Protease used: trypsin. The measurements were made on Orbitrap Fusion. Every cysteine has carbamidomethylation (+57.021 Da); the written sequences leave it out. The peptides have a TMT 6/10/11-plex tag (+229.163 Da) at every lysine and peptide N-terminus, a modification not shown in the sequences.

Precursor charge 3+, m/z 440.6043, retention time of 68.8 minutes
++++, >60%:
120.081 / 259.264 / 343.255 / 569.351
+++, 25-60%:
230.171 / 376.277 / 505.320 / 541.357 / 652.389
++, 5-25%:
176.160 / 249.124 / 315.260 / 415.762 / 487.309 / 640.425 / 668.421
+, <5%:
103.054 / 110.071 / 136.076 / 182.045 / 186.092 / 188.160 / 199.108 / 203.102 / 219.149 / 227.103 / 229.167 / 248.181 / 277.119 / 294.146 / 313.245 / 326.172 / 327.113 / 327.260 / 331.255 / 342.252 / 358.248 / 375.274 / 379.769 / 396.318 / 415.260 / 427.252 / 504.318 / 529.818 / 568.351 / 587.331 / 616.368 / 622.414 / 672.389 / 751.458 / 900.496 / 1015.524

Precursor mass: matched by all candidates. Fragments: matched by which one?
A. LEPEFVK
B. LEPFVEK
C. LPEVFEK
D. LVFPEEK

Option C: LPEVFEK. Matched b and y ions stand at 5 for A, 5 for B, 7 for C and 3 for D.

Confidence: 0.99
Fragment annotation: immonium F (120.081); int(PE-CO) (199.108); int(PE) (227.103); intact tag (230.171); int(FE-CO) (249.124); int(FE) (277.119); a1 (315.260); int(PEV) (326.172); b1 (343.255); y1 (376.277); y2-H2O (487.309); y2 (505.320); a3 (541.357); b3 (569.351); a4 (640.425); y3 (652.389); b4 (668.421); y4 (751.458)